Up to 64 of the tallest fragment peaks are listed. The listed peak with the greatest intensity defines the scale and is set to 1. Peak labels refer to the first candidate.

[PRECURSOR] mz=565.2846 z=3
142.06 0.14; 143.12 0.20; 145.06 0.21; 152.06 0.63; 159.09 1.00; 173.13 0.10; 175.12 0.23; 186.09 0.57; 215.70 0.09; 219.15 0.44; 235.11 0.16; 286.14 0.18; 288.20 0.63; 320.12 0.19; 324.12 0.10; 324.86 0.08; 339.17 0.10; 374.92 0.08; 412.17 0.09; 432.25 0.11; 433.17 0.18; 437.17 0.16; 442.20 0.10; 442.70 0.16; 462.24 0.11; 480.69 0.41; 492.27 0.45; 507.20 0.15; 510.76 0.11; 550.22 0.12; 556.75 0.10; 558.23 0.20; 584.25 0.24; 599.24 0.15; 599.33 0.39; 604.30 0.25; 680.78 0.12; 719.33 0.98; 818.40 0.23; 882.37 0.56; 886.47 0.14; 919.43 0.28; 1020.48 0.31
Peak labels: y3 at 432.25; y5 at 604.30; y6 at 719.33; y7 at 818.40; y8 at 919.43; y9 at 1020.48; y9^2+ at 510.76; b3 at 286.14; a2 at 143.12; int GDF at 320.12
Sequence: IGDFGLATTVN[+0.9840]GDERK (confidence 90%)
PTMs: deamidation on N11
Calculated monoisotopic mass: 1692.8319 Da
Intensity explained: 25%
Cleavages seen: 7 of 15
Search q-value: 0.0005
Protein match: Serine/threonine-protein kinase plk-1 (plk-1, P34331)
Observed mass: 1692.832 Da

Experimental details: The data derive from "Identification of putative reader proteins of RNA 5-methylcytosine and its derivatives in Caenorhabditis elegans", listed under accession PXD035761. organism=Caenorhabditis elegans. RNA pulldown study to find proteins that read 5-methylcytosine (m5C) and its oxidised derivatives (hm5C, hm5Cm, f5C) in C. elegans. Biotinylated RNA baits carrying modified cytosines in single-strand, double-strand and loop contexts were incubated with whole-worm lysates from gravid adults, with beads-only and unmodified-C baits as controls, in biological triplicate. Sample conditions: material: whole worm lysate, RNA bait pulldown; time: gravid adult; medium: NGM plates with E. coli HB101. Proteolytic enzyme: trypsin. The instrument used was Q Exactive. Note that fragments of known charge are reported as if singly charged.